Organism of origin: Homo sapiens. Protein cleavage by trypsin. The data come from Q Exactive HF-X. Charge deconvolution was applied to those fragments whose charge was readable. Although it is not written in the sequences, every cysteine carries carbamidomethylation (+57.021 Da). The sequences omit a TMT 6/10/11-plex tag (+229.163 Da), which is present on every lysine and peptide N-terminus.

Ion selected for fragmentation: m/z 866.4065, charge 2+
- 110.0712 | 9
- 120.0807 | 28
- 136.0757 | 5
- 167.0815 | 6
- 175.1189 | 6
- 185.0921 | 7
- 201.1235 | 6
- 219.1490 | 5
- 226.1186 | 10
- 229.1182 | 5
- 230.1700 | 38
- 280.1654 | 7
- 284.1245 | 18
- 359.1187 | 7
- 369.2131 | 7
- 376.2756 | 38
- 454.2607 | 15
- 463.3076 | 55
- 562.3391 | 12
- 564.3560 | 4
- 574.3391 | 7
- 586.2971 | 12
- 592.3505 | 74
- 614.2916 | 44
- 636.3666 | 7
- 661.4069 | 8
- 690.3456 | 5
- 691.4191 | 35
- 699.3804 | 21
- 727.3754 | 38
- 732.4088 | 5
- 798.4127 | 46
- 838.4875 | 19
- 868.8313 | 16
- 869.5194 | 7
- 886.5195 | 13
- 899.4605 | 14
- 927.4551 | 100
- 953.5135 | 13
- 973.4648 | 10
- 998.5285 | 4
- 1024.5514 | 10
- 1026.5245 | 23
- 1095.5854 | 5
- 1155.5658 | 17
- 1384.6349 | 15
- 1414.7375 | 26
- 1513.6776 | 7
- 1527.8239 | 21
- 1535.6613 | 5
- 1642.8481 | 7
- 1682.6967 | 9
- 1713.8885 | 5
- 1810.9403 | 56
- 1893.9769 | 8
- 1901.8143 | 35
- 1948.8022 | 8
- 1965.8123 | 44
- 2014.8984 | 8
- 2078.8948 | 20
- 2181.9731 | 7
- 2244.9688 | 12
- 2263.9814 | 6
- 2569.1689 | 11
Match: SHCDYM(ox)ESTK - 90%
Mods: oxidation on M6 | Monoisotopic mass: 1730.8010 Da | Bond coverage: 4 of 9 | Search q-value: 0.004 | Protein match: Uncharacterized protein C10orf105 (C10orf105, Q8TEF2) | Location: 123-132 | Protein's organism: Homo sapiens | Precursor neutral mass: 1730.798 Da
Matched peaks: y1 +K (376.28), y3 +ST (564.36), b2 +SH (454.26), b3 +C (614.29), a3 (586.30), immonium H (110.07), immonium Y (136.08), intact tag (230.17)